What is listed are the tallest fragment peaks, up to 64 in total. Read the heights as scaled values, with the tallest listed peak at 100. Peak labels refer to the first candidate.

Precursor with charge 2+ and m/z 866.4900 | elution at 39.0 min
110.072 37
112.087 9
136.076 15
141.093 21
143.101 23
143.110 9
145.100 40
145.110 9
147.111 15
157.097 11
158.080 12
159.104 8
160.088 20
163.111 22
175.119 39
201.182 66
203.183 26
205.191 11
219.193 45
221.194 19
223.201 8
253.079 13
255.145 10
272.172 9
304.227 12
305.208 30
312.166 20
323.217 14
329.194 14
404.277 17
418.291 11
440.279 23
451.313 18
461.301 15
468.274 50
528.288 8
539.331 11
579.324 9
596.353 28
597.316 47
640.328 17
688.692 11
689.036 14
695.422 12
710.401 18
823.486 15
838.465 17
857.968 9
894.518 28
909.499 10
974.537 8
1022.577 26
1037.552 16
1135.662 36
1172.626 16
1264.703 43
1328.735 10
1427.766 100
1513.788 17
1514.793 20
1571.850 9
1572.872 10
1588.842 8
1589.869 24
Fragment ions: 175.12 y1 +R, 272.17 y2 +P, 329.19 y3 +G, 539.33 y5 +PI, 596.35 y6 +G, 695.42 y7 +V, 823.49 y8 +Q, 894.52 y9 +A, 1022.58 y10 +Q, 1135.66 y11 +L, 1264.70 y12 +E, 468.27 b1 +[iTRAQ8plex]-Y, 597.32 b2 +E, 710.40 b3 +L, 838.47 b4 +Q, 909.50 b5 +A, 1037.55 b6 +Q, 255.15 y2-17, 312.17 y3-17, 579.32 y6-17, 440.28 a1, 857.97 prec-17^2, 112.09 imm R-17, 136.08 imm Y
Match: [iTRAQ8plex]-YELQAQVGPIGPR, probability 99%
Modified residues: an iTRAQ 8-plex tag on the N-terminus; Molecular formula: C71[13C]7H126N21[15N]O22; Monoisotopic mass: 1730.9622 Da; Error: +1.9 ppm; Bond coverage: 11 of 12; Species: Penaeus vannamei; Precursor neutral mass: 1730.965 Da; Cleavage: one end was not made by the enzyme

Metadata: The sample originates from Penaeus vannamei. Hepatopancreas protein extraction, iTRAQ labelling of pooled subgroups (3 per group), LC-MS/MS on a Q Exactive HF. Cleaved with trypsin. The mass spectrometer used for acquisition was Q Exactive HF.